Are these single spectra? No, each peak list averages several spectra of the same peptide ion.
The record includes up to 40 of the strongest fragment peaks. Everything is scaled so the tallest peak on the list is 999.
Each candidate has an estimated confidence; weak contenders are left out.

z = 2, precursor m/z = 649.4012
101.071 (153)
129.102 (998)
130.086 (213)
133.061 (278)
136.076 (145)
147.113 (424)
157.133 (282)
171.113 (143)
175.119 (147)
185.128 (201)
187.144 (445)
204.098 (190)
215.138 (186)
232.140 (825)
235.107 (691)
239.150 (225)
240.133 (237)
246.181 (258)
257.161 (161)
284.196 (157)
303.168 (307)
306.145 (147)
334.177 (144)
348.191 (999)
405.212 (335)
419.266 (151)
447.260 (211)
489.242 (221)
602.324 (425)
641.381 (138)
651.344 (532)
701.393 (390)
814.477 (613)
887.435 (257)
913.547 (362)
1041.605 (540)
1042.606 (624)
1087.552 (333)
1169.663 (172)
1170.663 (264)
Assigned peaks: y1+ 175.12, y2+ 232.14, y5+ 489.24, y6+ 602.32, y7+ 701.39, y8+ 814.48, y9+ 913.55, y10+ 1041.61, VLA internal 284.20, immonium Q 101.07, y10+ isotope 1042.61
Leading candidate: KKQVLVLAADGR
Probability: 0.99
Modifications: none | Molecular formula: C57H104N18O16 | Theoretical neutral mass: 1296.7878 Da | Bond coverage: 8 of 11 | Order not fixed by the main ion series: A8-D10

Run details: Sample source (organism): Escherichia coli. Fragmented using HCD.